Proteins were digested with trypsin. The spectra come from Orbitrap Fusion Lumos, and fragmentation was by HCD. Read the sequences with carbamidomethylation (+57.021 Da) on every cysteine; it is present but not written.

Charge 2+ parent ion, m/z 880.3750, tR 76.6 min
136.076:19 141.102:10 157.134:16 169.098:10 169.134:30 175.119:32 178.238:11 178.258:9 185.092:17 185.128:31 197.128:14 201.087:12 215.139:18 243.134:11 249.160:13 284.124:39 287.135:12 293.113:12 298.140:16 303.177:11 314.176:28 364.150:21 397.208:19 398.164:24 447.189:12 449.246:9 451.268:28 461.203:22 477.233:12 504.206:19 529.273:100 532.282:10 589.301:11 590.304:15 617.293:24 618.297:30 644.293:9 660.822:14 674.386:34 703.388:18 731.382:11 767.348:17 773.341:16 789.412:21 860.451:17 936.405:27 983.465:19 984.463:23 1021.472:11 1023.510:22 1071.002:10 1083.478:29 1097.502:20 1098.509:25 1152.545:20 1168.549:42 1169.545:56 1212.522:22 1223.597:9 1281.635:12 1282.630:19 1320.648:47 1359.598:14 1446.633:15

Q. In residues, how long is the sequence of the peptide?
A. The peptide has 15 residues.

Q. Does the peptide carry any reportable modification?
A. No, none to report.

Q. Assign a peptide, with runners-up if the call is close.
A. SEPSFEFYEDPEAGR 0.99

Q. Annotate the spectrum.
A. {"175.119": "y1", "303.177": "y3", "529.273": "y5", "644.293": "y6", "773.341": "y7", "936.405": "y8", "1083.478": "y9", "1212.522": "y10", "1359.598": "y11", "1446.633": "y12", "298.140": "int(PEA)", "364.150": "int(SFE)", "461.203": "int(EPSF)", "136.076": "immonium Y"}
Apparently also in the isolation window: IAEYIANGSMAADYIR [z=2] - b2 185.128, y3 451.268, b4 477.233, y9 983.465, y10 1097.502, y11 1168.549, y12 1281.635